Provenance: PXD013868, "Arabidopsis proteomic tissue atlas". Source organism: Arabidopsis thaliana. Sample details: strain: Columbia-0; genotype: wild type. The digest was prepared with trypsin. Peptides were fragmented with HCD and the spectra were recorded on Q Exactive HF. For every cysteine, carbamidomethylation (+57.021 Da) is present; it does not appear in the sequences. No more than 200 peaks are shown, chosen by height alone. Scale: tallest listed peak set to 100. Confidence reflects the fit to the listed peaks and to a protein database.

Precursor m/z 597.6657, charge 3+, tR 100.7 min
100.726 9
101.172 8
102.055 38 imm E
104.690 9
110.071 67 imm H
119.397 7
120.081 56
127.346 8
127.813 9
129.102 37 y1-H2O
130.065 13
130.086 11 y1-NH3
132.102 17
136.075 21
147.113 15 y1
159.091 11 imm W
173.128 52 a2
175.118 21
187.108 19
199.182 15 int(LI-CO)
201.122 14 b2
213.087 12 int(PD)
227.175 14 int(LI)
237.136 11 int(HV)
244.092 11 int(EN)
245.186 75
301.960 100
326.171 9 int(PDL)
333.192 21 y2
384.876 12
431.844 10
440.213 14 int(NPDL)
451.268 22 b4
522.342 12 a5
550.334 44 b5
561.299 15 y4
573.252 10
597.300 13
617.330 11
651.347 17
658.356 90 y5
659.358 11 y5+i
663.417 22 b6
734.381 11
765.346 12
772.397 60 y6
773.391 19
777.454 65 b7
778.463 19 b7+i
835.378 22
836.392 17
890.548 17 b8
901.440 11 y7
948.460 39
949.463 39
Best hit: SLIHVLNLENPDLWK
Chance of being right: 0.99
Not ruled out: nothing close
Theoretical neutral mass: 1789.9727 Da
Error: +1.5 ppm
Matched intensity: 55%
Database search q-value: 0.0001
Observed mass: 1789.975 Da
Order not shown by the fragments: S1-L2, I3-H4, D12-L13